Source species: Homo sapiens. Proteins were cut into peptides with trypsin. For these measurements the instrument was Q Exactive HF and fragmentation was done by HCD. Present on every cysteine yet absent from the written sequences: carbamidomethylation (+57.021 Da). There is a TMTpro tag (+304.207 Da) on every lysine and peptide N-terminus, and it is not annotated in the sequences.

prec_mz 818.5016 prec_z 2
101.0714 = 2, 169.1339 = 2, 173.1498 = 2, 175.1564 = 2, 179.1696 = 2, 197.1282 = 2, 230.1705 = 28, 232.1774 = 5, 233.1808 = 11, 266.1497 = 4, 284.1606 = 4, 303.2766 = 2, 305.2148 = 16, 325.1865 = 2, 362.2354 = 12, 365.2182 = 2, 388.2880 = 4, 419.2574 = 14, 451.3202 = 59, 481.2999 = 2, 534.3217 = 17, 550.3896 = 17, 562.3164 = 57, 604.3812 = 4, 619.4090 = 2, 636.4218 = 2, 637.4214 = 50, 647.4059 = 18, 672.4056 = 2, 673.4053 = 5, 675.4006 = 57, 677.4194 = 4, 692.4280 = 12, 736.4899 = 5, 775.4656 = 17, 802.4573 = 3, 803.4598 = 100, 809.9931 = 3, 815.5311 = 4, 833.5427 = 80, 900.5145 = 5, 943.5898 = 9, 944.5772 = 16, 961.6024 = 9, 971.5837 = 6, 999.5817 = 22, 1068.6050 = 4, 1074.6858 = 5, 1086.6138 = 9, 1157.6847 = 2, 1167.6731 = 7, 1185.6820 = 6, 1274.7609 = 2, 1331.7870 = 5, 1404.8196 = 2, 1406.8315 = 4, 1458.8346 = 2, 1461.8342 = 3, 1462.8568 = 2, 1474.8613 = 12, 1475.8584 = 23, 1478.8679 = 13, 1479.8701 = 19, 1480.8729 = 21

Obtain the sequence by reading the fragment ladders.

Precursor record: m/z 818.5016 | charge 2+ | neutral mass 1634.989 Da.

y ions: C-terminus first, starting mass water plus a proton (19.018):
y1 451.3202: +432.3024 = K(+304.21)
y2 550.3896: +99.0694 = V
y3 637.4214: +87.0318 = S
y4 736.4899: +99.0685 = V
y5 833.5427: +97.0528 = P
y6 961.6024: +128.0597 = Q
y7 1074.6858: +113.0834 = L/I
y9 1274.7609: +200.0751 = a mass that would fit A + E
What is left from the last y ion to MH+: 361.24 = G with the terminal +304.21

b series, read from the N-terminus, starting from a proton (1.007):
b1 362.2354: +361.2281 = G with the terminal +304.21
b2 419.2574: +57.0220 = G
b3 562.3164: +143.0590 = E(+14.02)
b4 675.4006: +113.0842 = L/I
b5 803.4598: +128.0592 = Q
b6 900.5145: +97.0547 = P
b7 999.5817: +99.0672 = V
b8 1086.6138: +87.0321 = S
b9 1185.6820: +99.0682 = V
Whole peptide (MH+, less water) minus the last b ion: 432.30 = K(+304.21)

Match: GGE[Methyl]IQPVSVK, calculated mass 1634.985 Da. Note that the steps do not separate L from I.

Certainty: probable
Annotated peaks: 101.0714 = imm. Q | 169.1339 = internal-PV-CO | 197.1282 = internal-PV | 266.1497 = internal-PVS-H2O | 284.1606 = internal-PVS | 305.2148 = cleaved tag | 325.1865 = internal-QPV | 362.2354 = b1 | 419.2574 = b2 | 451.3202 = y1 | 481.2999 = y6++ | 534.3217 = a3 | 550.3896 = y2 | 562.3164 = b3 | 619.4090 = y3-H2O | 637.4214 = y3 | 647.4059 = a4 | 675.4006 = b4 | 736.4899 = y4 | 775.4656 = a5 | 803.4598 = b5 | 809.9931 = p-NH3++ | 815.5311 = y5-H2O | 833.5427 = y5 | 900.5145 = b6 | 943.5898 = y6-H2O | 944.5772 = y6-NH3 | 961.6024 = y6 | 971.5837 = a7 | 999.5817 = b7 | 1068.6050 = b8-H2O | 1074.6858 = y7 | 1086.6138 = b8 | 1157.6847 = a9 | 1167.6731 = b9-H2O | 1185.6820 = b9 | 1274.7609 = y9